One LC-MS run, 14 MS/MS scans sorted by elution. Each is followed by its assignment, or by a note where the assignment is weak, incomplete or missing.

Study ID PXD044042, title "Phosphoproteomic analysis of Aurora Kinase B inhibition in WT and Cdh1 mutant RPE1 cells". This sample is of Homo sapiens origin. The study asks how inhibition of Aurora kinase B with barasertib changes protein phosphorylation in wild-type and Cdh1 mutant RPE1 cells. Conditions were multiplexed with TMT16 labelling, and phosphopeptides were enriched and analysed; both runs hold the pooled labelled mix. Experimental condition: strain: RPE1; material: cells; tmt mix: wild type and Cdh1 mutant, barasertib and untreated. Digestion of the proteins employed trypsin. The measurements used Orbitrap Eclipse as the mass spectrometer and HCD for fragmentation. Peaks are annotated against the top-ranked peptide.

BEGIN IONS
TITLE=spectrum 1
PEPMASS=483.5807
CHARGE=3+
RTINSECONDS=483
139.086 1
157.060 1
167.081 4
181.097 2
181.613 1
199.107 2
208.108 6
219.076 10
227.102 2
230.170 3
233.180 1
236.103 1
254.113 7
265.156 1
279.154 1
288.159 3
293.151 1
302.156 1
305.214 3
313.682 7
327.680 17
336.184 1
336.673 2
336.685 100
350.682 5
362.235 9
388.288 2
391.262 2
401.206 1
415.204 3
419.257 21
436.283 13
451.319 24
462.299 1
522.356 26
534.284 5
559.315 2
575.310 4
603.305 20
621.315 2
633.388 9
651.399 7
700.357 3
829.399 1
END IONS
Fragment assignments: cleaved tag = 305.21 | b1 = 362.24 | a2 = 391.26 | b2 = 419.26 | y1 = 451.32 | y2 = 522.36 | b3 = 534.28 | b4-H3PO4 = 603.31 | y3-H2O = 633.39 | y3 = 651.40 | b5-H3PO4 = 700.36 | b6-H3PO4 = 829.40
Likeliest peptide: (+304.21)-GGDS(+79.97)PEAK(+304.21) (99%)
Modified residues: a TMTpro tag on the N-terminus, phosphorylation on S4 and a TMTpro tag on K8
Protein: Epidermal growth factor receptor kinase substrate 8-like protein 2 (EPS8L2, Q9H6S3)

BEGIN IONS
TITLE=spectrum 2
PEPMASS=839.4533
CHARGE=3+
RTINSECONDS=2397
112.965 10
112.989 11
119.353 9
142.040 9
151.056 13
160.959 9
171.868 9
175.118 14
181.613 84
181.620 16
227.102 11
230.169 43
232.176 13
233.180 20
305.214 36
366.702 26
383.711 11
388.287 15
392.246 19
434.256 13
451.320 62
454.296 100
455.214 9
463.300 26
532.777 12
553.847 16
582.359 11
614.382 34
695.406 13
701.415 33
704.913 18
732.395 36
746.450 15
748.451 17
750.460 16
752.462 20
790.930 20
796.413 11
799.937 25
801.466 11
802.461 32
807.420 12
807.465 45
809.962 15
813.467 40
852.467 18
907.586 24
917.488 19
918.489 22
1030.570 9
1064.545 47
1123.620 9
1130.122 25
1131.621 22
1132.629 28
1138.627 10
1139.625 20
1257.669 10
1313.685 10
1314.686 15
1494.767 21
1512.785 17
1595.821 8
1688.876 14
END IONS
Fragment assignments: cleaved tag = 305.21 | b1 = 392.25 | y1 = 451.32 | b3-H3PO4++ = 454.30 | internal PELD = 455.21 | y2 = 614.38 | y3 = 701.42 | y4 = 802.46 | b3-H3PO4 = 907.59 | y5 = 917.49 | y5 iso1 = 918.49 | y6 = 1030.57 | y9 = 1313.69 | y9 iso1 = 1314.69 | y11-NH3 = 1494.77
Likeliest peptide: (+304.21)-SK(+304.21)T(+79.97)PTGPELDTSYK(+304.21) (95%)
Modified residues: a TMTpro tag on the N-terminus, a TMTpro tag on K2, phosphorylation on T3 and a TMTpro tag on K14
Protein: Nesprin-1 (SYNE1, Q8NF91)

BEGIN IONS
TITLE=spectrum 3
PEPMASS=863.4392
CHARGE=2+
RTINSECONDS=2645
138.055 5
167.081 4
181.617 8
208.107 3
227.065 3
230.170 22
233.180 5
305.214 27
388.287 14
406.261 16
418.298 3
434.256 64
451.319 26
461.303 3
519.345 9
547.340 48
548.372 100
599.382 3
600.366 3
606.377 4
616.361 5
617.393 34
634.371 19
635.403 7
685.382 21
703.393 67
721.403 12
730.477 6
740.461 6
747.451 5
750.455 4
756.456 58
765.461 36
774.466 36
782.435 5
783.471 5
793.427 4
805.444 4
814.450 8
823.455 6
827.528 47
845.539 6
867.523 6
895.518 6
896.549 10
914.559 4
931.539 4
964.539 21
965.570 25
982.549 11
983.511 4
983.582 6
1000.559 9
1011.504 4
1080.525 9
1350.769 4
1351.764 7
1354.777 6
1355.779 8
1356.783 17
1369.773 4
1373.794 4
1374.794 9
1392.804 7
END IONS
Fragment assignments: cleaved tag = 305.21 | a1 = 406.26 | b1 = 434.26 | y1 = 451.32 | a2 = 519.35 | b2 = 547.34 | y2 = 548.37 | a3 = 606.38 | b3-H2O = 616.36 | y3-H3PO4 = 617.39 | b3 = 634.37 | b4-H3PO4 = 703.39 | y4-H3PO4 = 730.48 | p-H3PO4++ = 814.45 | y5-H3PO4 = 827.53 | a6 = 983.51 | b6 = 1011.50 | b7-H3PO4 = 1080.53
Likeliest peptide: (+304.21)-ELSS(+79.97)PIS(+79.97)PK(+304.21) (95%)
Modified residues: a TMTpro tag on the N-terminus, phosphorylation on S4, phosphorylation on S7 and a TMTpro tag on K9
Protein: Microtubule-associated protein 1A (MAP1A, P78559)

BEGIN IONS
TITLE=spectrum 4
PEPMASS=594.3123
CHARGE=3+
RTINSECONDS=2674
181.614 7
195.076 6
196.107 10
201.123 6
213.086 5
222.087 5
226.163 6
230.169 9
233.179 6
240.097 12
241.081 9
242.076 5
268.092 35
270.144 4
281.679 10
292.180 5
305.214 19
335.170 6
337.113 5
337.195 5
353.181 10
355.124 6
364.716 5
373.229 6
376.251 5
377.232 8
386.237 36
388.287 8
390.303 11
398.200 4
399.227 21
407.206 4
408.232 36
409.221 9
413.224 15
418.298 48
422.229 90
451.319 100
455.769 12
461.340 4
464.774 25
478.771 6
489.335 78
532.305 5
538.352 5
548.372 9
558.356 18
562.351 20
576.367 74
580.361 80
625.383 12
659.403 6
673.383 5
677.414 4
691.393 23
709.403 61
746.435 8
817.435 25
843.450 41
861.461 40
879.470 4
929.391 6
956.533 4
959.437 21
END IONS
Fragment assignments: y1++ = 226.16 | y2-H2O++ = 281.68 | cleaved tag = 305.21 | a1 = 390.30 | b1 = 418.30 | y1 = 451.32 | a2 = 461.34 | b2 = 489.34 | a3 = 548.37 | b3-H2O = 558.36 | y2-H2O = 562.35 | b3 = 576.37 | y2 = 580.36 | b4-H2O = 659.40 | b4 = 677.41 | y3-H2O = 691.39 | y3 = 709.40 | b5-H3PO4 = 746.44 | b6-H3PO4 = 861.46 | b6 = 959.44
Likeliest peptide: (+304.21)-LASTS(+79.97)DIEEK(+304.21) (95%)
Modified residues: a TMTpro tag on the N-terminus, phosphorylation on S5 and a TMTpro tag on K10
Protein: Protein phosphatase 1 regulatory subunit 12A (PPP1R12A, O14974)

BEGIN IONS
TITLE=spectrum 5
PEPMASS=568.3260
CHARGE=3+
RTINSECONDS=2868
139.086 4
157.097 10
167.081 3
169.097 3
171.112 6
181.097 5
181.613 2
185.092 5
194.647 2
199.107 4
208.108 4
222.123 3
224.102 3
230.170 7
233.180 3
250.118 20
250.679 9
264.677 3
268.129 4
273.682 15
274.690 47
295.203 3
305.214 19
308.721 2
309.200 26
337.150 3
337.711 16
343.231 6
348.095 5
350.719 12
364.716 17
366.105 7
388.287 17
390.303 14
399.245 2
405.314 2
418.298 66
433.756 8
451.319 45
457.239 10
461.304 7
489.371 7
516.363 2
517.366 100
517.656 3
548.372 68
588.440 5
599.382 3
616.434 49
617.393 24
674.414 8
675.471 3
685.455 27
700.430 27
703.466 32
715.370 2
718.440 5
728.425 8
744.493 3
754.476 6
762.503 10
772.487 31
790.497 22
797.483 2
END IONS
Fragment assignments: internal SP-CO = 157.10 | internal SP-H2O = 167.08 | internal PT-CO = 171.11 | internal PT-H2O = 181.10 | internal SP = 185.09 | internal PT = 199.11 | y2++ = 274.69 | cleaved tag = 305.21 | y3-H3PO4++ = 309.20 | internal PTS(+79.97)-H2O = 348.10 | internal PTS(+79.97) = 366.11 | a1 = 390.30 | b1 = 418.30 | y1 = 451.32 | y5++ = 457.24 | a2 = 489.37 | b2 = 517.37 | y2 = 548.37 | a3 = 588.44 | b3 = 616.43 | y3-H3PO4 = 617.39 | a4 = 675.47 | b4-H2O = 685.46 | b4 = 703.47 | y3 = 715.37 | y4-H3PO4 = 718.44 | a5 = 762.50 | b5-H2O = 772.49 | b5 = 790.50
Likeliest peptide: (+304.21)-LVVSSPTS(+79.97)PK(+304.21) (99%)
Modified residues: a TMTpro tag on the N-terminus, phosphorylation on S8 and a TMTpro tag on K10
Protein: Pleckstrin homology domain-containing family M member 1 (PLEKHM1, Q9Y4G2)

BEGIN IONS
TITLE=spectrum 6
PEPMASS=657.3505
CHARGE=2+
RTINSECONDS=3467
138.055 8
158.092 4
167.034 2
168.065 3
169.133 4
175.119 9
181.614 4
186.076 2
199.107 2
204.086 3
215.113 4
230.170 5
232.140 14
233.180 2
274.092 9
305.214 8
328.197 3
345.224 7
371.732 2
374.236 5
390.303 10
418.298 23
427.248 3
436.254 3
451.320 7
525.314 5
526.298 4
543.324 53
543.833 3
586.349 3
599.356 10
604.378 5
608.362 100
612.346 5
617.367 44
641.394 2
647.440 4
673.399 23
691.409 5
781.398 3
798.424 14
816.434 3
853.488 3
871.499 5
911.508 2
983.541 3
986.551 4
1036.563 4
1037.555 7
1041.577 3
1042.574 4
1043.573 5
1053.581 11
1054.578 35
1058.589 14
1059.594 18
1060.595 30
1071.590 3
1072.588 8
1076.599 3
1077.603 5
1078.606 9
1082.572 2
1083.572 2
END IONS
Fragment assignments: y1-NH3 = 158.09 | y1 = 175.12 | internal PT = 199.11 | y2-NH3 = 215.11 | y2 = 232.14 | cleaved tag = 305.21 | y3-NH3 = 328.20 | y3 = 345.22 | a1 = 390.30 | b1 = 418.30 | y5-H2O = 525.31 | y5-NH3 = 526.30 | y5 = 543.32 | b2 = 604.38 | p-H3PO4++ = 608.36 | y6-H3PO4 = 612.35 | b3-H3PO4 = 673.40 | y7-H3PO4 = 798.42 | b5-H3PO4 = 871.50
Likeliest peptide: (+304.21)-IWS(+79.97)PTIGR (99%)
Modified residues: a TMTpro tag on the N-terminus and phosphorylation on S3
Protein: Transmembrane protein 131 (TMEM131, Q92545)

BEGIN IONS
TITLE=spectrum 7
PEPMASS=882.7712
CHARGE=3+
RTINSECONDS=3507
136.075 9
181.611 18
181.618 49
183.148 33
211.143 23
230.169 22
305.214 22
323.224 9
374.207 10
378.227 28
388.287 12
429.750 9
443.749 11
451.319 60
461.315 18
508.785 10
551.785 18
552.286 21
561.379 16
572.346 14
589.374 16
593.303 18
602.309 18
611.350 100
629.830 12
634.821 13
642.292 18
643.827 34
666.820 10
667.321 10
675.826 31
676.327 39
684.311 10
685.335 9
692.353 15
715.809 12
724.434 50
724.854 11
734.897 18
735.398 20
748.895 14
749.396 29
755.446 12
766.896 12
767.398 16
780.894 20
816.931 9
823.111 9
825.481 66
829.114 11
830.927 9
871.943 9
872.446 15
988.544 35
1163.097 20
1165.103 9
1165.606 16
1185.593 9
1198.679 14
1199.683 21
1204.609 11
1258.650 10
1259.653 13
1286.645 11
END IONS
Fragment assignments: Imm-Y = 136.08 | internal PL-CO = 183.15 | internal PL = 211.14 | cleaved tag = 305.21 | internal PLY = 374.21 | b4-H3PO4++ = 378.23 | b5-H3PO4++ = 443.75 | y1 = 451.32 | b1 = 461.32 | b7-H3PO4++ = 551.79 | b7-H3PO4++ iso1 = 552.29 | a2 = 561.38 | b2-NH3 = 572.35 | b2 = 589.37 | b8-H3PO4++ = 602.31 | y2 = 611.35 | b8-H2O++ = 642.29 | b9-H3PO4++ = 675.83 | b9-H3PO4++ iso1 = 676.33 | b9-H2O++ = 715.81 | y3 = 724.43 | b4-H3PO4 = 755.45 | b11-H3PO4++ = 780.89 | y4 = 825.48 | y5 = 988.54 | y7 = 1198.68
Likeliest peptide: (+304.21)-RQPS(+79.97)MSETM(+15.99)PLYTLC(+57.02)K(+304.21) (98%)
Modified residues: a TMTpro tag on the N-terminus, phosphorylation on S4, oxidation on M9, carbamidomethylation on C15 and a TMTpro tag on K16
Protein: RNA polymerase II subunit A C-terminal domain phosphatase (CTDP1, Q9Y5B0)

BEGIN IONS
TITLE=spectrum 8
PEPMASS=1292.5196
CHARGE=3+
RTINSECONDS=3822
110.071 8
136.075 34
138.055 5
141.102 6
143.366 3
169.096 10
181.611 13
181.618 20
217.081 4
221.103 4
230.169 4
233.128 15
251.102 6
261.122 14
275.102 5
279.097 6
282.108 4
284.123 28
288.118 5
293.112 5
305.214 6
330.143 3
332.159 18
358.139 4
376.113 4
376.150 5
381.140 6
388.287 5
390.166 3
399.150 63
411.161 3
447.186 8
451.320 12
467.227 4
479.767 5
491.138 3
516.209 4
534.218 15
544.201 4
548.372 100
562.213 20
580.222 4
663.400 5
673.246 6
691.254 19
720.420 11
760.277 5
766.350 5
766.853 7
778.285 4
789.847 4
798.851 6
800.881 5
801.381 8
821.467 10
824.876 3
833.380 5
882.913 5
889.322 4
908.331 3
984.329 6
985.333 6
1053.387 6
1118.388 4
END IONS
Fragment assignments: Imm-H = 110.07 | Imm-Y = 136.08 | b2-H2O = 275.10 | internal PAD = 284.12 | internal SEA = 288.12 | b2 = 293.11 | cleaved tag = 305.21 | internal YPA = 332.16 | internal YDP = 376.15 | b3 = 390.17 | internal PADD = 399.15 | internal HTGD = 411.16 | internal YPAD = 447.19 | y1 = 451.32 | y6++ = 479.77 | y2 = 548.37 | internal PADDY = 562.21 | y3 = 663.40 | b6-H2O = 673.25 | b6 = 691.25 | y4 = 720.42 | y5 = 821.47
Likeliest peptide: (+42.01)-SYPADDYESEAAYDPYAYPS(+79.97)DYDM(+15.99)HTGDPK(+304.21) (35%); else (+42.01)-SYPADDYESEAAYDPYAY(+79.97)PSDYDM(+15.99)HTGDPK(+304.21) (15%); else (+42.01)-SYPADDYES(+79.97)EAAYDPYAYPSDYDM(+15.99)HTGDPK(+304.21) (10%); else (+42.01)-SYPADDYESEAAYDPYAYPSDY(+79.97)DM(+15.99)HTGDPK(+304.21) (10%)

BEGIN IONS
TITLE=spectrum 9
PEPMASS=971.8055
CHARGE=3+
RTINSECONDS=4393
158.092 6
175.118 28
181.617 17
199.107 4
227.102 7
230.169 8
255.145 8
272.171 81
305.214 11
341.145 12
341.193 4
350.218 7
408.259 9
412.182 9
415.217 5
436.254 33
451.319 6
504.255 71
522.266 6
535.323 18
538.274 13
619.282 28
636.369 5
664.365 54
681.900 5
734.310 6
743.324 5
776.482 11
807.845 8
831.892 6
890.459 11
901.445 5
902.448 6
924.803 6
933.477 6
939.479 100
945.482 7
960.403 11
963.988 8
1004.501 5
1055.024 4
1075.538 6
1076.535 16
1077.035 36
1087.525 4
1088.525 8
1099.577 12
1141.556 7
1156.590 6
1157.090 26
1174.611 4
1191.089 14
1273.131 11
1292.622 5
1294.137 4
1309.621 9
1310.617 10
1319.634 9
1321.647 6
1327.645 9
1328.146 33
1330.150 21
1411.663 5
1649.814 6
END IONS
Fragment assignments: y1-NH3 = 158.09 | y1 = 175.12 | internal TP = 199.11 | internal EP = 227.10 | y2-NH3 = 255.15 | y2 = 272.17 | cleaved tag = 305.21 | internal PEN = 341.15 | y3-H3PO4 = 341.19 | a1 = 408.26 | internal PENA = 412.18 | b1 = 436.25 | y4-H3PO4 = 504.26 | b2 = 535.32 | y5-H3PO4 = 619.28 | a3 = 636.37 | b3 = 664.37 | y6-H3PO4 = 734.31 | b5 = 890.46 | y8-H3PO4 = 960.40 | b6 = 1004.50 | b7 = 1075.54 | y19-H3PO4++ = 1076.54 | y19-H3PO4++ iso1 = 1077.04 | b18++ = 1156.59 | b8 = 1174.61
Likeliest peptide: (+304.21)-MVEPENAVTITPLRPEDDYS(+79.97)PR (99%)
Modified residues: a TMTpro tag on the N-terminus and phosphorylation on S20
Protein: Protein scribble homolog (SCRIB, Q14160)

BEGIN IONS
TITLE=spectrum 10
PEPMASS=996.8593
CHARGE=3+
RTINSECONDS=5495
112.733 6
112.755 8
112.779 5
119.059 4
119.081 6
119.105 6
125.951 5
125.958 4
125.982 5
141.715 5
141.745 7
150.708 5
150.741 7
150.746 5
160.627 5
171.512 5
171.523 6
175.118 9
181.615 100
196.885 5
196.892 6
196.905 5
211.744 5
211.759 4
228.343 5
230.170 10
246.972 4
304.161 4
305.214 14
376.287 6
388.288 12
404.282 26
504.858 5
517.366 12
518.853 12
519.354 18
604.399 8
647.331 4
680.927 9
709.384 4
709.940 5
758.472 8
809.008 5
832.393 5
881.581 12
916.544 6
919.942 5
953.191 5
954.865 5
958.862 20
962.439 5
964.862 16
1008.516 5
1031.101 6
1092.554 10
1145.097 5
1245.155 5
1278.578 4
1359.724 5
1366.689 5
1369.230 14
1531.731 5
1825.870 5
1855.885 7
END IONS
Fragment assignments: y1 = 175.12 | y2 = 304.16 | cleaved tag = 305.21 | a1 = 376.29 | b1 = 404.28 | b2 = 517.37 | b4++ = 518.85 | b3 = 604.40 | b9++ = 758.47 | y7-H3PO4 = 832.39 | y14-H3PO4 = 1531.73
Likeliest peptide: (+304.21)-VLSK(+304.21)PPEGVVSEVEMLS(+79.97)SQER (45%); else (+304.21)-VLSK(+304.21)PPEGVVSEVEMLSS(+79.97)QER (40%)
Protein: A-kinase anchor protein 12 (AKAP12, Q02952)

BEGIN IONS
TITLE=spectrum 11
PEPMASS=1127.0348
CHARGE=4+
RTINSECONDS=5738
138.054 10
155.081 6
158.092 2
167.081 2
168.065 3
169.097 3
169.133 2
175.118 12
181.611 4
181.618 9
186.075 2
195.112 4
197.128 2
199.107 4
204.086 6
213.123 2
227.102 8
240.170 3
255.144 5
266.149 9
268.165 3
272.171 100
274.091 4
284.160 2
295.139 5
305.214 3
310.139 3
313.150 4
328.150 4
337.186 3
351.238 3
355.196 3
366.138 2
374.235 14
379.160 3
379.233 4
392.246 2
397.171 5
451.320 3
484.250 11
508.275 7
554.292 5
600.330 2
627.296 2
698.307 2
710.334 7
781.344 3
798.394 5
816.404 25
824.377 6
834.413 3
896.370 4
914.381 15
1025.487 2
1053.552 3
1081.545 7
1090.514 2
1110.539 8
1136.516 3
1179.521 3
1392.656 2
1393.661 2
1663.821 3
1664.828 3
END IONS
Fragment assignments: internal PG = 155.08 | y1-NH3 = 158.09 | internal PA = 169.10 | internal PV-CO = 169.13 | y1 = 175.12 | internal PP = 195.11 | internal PV = 197.13 | internal PE-CO = 199.11 | internal PE = 227.10 | y2-NH3 = 255.14 | internal PPA = 266.15 | internal LPG = 268.17 | y2 = 272.17 | internal PVS = 284.16 | internal PSQ-H2O = 295.14 | cleaved tag = 305.21 | internal DPP = 310.14 | internal PSQ = 313.15 | internal PET = 328.15 | internal APPA = 337.19 | internal SLPG = 355.20 | internal PPAL = 379.23 | y4 = 484.25 | internal PPALE = 508.28 | internal PGISAQ = 554.29 | b3-H3PO4 = 600.33 | internal PVSDLD = 627.30 | b3 = 698.31 | b4-H2O = 781.34 | b5-H3PO4 = 816.40 | b5-H2O = 896.37 | b5 = 914.38 | b8-H3PO4 = 1081.55 | y10 = 1110.54 | b8 = 1179.52 | y16 = 1663.82 | y16 iso1 = 1664.83
Likeliest peptide: (+304.21)-S(+79.97)PETDPPAPPALESDNPSQPETSLPGISAQPVSDLDPDPR (60%)

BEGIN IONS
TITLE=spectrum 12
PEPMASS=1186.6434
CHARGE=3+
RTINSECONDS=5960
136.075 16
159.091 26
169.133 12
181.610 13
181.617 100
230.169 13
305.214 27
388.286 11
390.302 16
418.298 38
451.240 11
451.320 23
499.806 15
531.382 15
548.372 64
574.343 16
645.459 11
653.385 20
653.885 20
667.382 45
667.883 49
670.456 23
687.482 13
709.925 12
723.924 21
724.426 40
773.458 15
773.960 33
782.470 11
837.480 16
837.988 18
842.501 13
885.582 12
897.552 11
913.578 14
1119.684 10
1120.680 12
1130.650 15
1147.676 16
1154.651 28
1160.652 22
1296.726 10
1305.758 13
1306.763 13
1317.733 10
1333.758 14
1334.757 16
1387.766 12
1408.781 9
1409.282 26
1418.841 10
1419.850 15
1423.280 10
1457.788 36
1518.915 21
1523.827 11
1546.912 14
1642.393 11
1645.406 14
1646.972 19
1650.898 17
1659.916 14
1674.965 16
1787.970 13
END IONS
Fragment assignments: Imm-Y = 136.08 | Imm-W = 159.09 | cleaved tag = 305.21 | a1 = 390.30 | b1 = 418.30 | y1 = 451.32 | y7-H3PO4++ = 499.81 | b2 = 531.38 | y2 = 548.37 | b7++ = 574.34 | b8++ = 667.38 | b8++ iso1 = 667.88 | b3-NH3 = 670.46 | b3 = 687.48 | b9++ = 723.92 | b10++ = 773.46 | b11++ = 837.48 | b11++ iso1 = 837.99 | y6-H3PO4 = 842.50 | a5 = 885.58 | b5 = 913.58 | a7 = 1119.68 | a7 iso1 = 1120.68 | b7-NH3 = 1130.65 | b7 = 1147.68 | a8 = 1305.76 | a8 iso1 = 1306.76 | b8 = 1333.76 | b8 iso1 = 1334.76
Likeliest peptide: (+304.21)-LIRPEYAWIVQPVSGAVYDRPGAS(+79.97)PK(+304.21) (98%)
Modified residues: a TMTpro tag on the N-terminus, phosphorylation on S24 and a TMTpro tag on K26
Protein: Nuclear pore complex protein Nup160 (NUP160, Q12769)

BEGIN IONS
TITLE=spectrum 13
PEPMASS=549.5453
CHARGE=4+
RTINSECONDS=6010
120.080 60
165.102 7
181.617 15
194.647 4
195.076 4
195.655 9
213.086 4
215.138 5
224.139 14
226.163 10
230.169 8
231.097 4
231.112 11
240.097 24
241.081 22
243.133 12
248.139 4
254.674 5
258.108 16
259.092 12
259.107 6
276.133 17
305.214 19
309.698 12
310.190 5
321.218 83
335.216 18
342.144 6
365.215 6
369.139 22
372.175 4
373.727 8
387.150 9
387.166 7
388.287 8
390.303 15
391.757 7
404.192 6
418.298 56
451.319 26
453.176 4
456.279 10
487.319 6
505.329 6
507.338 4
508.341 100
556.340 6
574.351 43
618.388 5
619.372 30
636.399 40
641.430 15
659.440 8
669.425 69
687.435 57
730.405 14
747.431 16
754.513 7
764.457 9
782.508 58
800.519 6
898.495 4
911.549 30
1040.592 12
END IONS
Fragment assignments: Imm-F = 120.08 | internal LE-CO = 215.14 | y1++ = 226.16 | internal EE-CO = 231.10 | internal EQ-H2O = 240.10 | internal EE-H2O = 241.08 | internal LE = 243.13 | internal QF-CO = 248.14 | y2++ = 254.67 | internal EQ = 258.11 | internal EE = 259.09 | internal QF = 276.13 | cleaved tag = 305.21 | y3-NH3++ = 310.19 | internal EEQ-H2O = 369.14 | internal LEE = 372.18 | internal EEQ = 387.15 | a1 = 390.30 | internal QFQ = 404.19 | b1 = 418.30 | y1 = 451.32 | b2-H2O = 487.32 | b2 = 505.33 | y2 = 508.34 | b3-H3PO4 = 574.35 | y3-H2O = 618.39 | y3-NH3 = 619.37 | y3 = 636.40 | b4-H3PO4 = 687.44 | y4-NH3 = 747.43 | y4 = 764.46 | b5-H3PO4 = 800.52 | b5 = 898.50
Likeliest peptide: (+304.21)-ISS(+79.97)LLEEQFQQGK(+304.21) (95%)
Modified residues: a TMTpro tag on the N-terminus, phosphorylation on S3 and a TMTpro tag on K13
Protein: Small ribosomal subunit protein eS8 (RPS8, P62241)

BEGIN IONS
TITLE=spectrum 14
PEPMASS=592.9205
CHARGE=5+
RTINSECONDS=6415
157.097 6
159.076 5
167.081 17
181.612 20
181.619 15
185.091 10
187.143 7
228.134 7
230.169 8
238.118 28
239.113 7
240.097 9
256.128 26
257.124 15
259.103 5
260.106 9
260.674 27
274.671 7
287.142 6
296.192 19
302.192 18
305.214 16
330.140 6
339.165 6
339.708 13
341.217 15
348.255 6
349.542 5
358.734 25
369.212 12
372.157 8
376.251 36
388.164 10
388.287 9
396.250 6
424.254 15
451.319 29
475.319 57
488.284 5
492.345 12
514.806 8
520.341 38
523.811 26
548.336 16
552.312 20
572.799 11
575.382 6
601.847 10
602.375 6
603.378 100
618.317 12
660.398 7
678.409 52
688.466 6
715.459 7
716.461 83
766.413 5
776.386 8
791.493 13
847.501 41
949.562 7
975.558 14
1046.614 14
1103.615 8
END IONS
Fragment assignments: internal PS-CO = 157.10 | internal AS = 159.08 | internal PS-H2O = 167.08 | internal PS = 185.09 | internal VQ = 228.13 | internal PSA-H2O = 238.12 | internal PSA = 256.13 | internal QQ = 257.12 | internal SNG = 259.10 | internal MQ = 260.11 | y2-H3PO4++ = 260.67 | y3-H3PO4++ = 296.19 | cleaved tag = 305.21 | internal ASNG = 330.14 | y4-H3PO4++ = 339.71 | internal VQL = 341.22 | a1 = 348.26 | internal LPSA = 369.21 | b1 = 376.25 | internal MQQ = 388.16 | y5-H3PO4++ = 396.25 | y1 = 451.32 | b2 = 475.32 | y2-H3PO4 = 520.34 | y8-H3PO4++ = 523.81 | y8++ = 572.80 | a3 = 575.38 | b3 = 603.38 | y2 = 618.32 | y4-H3PO4 = 678.41 | a4 = 688.47 | b4 = 716.46 | y4 = 776.39 | y5-H3PO4 = 791.49 | b5 = 847.50 | y7-H3PO4 = 949.56 | b6 = 975.56 | y8-H3PO4 = 1046.61 | b7 = 1103.62
Likeliest peptide: (+304.21)-AVQLMQQVASNGATLPSALSAS(+79.97)K(+304.21) (99%)
Modified residues: a TMTpro tag on the N-terminus, phosphorylation on S22 and a TMTpro tag on K23
Protein: BAR/IMD domain-containing adapter protein 2 (BAIAP2, Q9UQB8)